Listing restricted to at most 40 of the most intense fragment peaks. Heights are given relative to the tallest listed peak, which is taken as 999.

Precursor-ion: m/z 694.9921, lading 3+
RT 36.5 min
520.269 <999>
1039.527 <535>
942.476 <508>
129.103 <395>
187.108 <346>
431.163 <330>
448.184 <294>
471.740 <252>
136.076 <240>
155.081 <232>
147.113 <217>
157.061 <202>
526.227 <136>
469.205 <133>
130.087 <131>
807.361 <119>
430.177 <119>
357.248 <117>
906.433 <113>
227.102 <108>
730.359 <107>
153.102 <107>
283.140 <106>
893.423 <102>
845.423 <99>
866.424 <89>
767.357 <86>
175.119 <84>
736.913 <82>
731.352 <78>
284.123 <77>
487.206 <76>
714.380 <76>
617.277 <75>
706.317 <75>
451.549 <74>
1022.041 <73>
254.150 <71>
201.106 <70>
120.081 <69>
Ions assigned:
147.113  y1+
714.380  y5+
845.423  y6+
942.476  y7+
471.740  y7++
1039.527  y8+
520.269  y8++
448.184  b4+
129.103  y1-H2O+
130.087  y1-NH3+
155.081  b2-H2O+
283.140  b3-H2O+
284.123  b3-NH3+
430.177  b4-H2O+
431.163  b4-NH3+
227.102  int PE
469.205  int PEGGQ
526.227  int PEGGQG
617.277  int PPMYQ
730.359  int PPMYQL
136.076  Imm-Y
Likeliest peptide: ATQM(ox)PEGGQGAPPMYQLYK
Estimated probability: 90%
Precursor error: -0.3 ppm
Bonds covered: 6 of 18
Species: Homo sapiens
Neutral mass: 2081.954 Da
Residues whose order the peaks leave open: A1-M4, P5-A11, Y15-Y18

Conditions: The sample was prepared from Homo sapiens. Enzymatic digestion was performed using trypsin. Fragmentation was done with HCD.